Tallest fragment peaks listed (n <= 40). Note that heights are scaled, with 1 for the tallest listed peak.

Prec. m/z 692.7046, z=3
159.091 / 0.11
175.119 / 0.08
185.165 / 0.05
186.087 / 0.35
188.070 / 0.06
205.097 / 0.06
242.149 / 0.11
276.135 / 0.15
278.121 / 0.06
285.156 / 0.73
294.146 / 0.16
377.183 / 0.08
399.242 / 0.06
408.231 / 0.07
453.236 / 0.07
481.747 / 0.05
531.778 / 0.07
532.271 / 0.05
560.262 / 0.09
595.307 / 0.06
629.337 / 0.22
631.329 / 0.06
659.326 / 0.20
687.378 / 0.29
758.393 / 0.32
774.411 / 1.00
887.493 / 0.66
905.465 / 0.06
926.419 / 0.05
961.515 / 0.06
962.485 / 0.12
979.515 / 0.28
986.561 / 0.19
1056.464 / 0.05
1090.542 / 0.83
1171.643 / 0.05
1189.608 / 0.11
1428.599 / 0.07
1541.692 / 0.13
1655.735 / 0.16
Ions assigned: 175.12 is y1, 186.09 is internal-GQ, 205.10 is internal-FG, 285.16 is internal-GQV, 453.24 is b8++, 481.75 is b9++, 560.26 is b5, 595.31 is b11++, 631.33 is a6, 659.33 is b6, 687.38 is y6, 758.39 is b7, 774.41 is y7, 887.49 is y8, 905.47 is b8, 962.49 is b9, 986.56 is y9, 1090.54 is b10, 1171.64 is y11, 1189.61 is b11
First choice: LDGHHVVFGQVISGQEVVR [secure]
PTMs: none | Molecular formula: C92H146N28O27 | Explained intensity: 72% | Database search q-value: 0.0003 | Species: Mus musculus | Measured neutral mass: 2075.092 Da | Cleavage: one end was not made by the enzyme

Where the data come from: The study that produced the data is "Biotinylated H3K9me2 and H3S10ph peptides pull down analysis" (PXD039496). Sample from Mus musculus. Biotinylated peptides bound to streptavidin magnetic beads, incubated with RIPA cell lysate, washed, on-bead trypsin digestion. Proteolysis was carried out with trypsin. Tandem mass spectra were obtained on Orbitrap Fusion Lumos. Where isotope peaks gave a fragment's charge, it was converted to its singly charged m/z.